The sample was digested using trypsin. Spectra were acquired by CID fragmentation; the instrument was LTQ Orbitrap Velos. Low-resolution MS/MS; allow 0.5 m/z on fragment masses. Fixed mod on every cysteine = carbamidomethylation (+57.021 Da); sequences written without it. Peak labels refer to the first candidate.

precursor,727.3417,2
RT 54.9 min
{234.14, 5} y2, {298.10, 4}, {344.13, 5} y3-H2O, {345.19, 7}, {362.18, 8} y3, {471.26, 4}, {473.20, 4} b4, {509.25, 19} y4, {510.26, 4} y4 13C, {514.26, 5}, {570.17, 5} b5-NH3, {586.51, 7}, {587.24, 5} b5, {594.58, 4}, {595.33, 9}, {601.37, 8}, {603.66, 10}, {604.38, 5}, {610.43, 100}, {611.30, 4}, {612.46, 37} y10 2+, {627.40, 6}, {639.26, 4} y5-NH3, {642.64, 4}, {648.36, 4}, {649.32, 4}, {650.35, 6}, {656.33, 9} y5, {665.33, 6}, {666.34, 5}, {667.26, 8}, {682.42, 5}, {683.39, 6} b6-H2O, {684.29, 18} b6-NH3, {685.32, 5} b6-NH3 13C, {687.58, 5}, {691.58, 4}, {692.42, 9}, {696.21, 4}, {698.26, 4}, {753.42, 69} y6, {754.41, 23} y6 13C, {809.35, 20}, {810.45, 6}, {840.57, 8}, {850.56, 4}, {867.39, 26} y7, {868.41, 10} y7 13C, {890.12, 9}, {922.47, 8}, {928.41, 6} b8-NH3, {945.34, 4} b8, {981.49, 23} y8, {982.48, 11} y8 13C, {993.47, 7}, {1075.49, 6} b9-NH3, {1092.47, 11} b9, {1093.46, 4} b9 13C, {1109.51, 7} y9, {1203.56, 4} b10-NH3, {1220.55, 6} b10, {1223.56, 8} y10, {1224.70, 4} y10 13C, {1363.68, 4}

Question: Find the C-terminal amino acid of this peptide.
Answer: K, that is, lysine.

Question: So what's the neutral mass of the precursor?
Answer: A neutral mass of 1452.669 Da follows from (m/z − 1.00728) × 2.

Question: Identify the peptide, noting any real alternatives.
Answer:
* TENQNNPFFQSK [0.99]

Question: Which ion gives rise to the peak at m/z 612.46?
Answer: m/z 612.46 is assigned as y10 2+, that is, the last 10 residues (NQNNPFFQSK), charge 2+.